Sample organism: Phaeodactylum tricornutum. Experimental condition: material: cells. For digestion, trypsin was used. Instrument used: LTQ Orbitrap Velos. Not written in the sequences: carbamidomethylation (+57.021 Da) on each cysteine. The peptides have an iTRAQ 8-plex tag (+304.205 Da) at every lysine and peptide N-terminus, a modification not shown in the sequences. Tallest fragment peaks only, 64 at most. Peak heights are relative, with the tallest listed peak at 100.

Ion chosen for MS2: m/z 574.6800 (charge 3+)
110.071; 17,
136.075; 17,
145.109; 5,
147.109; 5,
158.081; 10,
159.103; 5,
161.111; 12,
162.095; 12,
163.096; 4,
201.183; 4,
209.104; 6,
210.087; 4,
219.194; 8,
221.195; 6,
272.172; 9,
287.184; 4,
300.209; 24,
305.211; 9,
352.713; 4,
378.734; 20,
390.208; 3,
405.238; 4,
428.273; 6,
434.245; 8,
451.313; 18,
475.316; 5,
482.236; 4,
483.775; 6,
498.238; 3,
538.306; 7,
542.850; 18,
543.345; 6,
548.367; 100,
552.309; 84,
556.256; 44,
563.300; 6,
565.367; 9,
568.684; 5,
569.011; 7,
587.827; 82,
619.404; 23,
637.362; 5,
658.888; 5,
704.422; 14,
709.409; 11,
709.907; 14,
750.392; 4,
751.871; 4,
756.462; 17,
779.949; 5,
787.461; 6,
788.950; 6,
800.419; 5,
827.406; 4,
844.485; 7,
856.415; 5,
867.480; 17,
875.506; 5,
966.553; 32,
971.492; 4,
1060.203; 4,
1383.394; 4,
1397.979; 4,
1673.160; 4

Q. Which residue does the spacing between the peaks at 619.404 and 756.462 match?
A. They sit 137.058 apart, and that matches histidine (H) (residue mass 137.059).

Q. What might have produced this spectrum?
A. TGAVAYVHAPK - 0.99

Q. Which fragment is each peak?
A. 451.313 is y1; 548.367 is y2; 619.404 is y3; 756.462 is y4; 378.734 is y4^2; 428.273 is y5^2; 658.888 is y10^2; 704.422 is b5; 867.480 is b6; 966.553 is b7; 552.309 is b8^2; 587.827 is b9^2; 209.104 is int. HA; 110.071 is H immonium; 136.075 is Y immonium; 305.211 is tag ion

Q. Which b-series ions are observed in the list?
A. b5, b6, b7, b8 and b9.

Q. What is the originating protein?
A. SUF system FeS cluster assembly SufBD core domain-containing protein (PTTT1_LOCUS32182, A0A8J9X561), residues 324 to 334.